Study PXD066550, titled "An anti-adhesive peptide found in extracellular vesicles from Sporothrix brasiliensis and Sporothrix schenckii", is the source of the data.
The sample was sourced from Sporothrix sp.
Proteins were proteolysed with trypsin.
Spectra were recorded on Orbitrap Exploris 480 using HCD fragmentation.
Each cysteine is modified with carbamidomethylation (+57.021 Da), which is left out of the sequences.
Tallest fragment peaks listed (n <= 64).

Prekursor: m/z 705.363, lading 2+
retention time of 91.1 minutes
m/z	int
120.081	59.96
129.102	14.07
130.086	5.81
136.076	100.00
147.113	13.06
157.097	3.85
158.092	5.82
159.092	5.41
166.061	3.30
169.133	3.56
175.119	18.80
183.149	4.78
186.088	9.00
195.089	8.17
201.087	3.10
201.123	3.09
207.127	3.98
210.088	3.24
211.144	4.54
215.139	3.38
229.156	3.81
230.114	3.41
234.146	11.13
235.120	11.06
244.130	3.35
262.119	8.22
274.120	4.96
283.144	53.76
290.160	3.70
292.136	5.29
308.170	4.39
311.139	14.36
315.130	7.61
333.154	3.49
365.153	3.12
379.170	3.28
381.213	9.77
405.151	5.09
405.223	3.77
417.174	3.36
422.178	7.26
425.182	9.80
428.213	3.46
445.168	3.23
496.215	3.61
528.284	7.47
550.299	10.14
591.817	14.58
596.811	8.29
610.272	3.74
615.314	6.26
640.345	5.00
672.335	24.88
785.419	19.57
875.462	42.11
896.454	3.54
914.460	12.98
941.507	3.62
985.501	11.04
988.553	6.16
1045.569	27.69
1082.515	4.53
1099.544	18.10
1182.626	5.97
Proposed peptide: (carb)-SPHGLPLDFLDR
ID confidence: 0.75
Measured neutral mass: 1408.711 Da
Peak identities: 120.081 immonium F | 158.092 y1-NH3 | 175.119 y1 | 210.088 b2-H2O | 308.170 HGL internal | 365.153 b3 | 405.223 PHGL internal | 422.178 b4 | 550.299 y4 | 591.817 y10++ | 640.345 y11++ | 875.462 y7 | 988.553 y8 | 1045.569 y9 | 1182.626 y10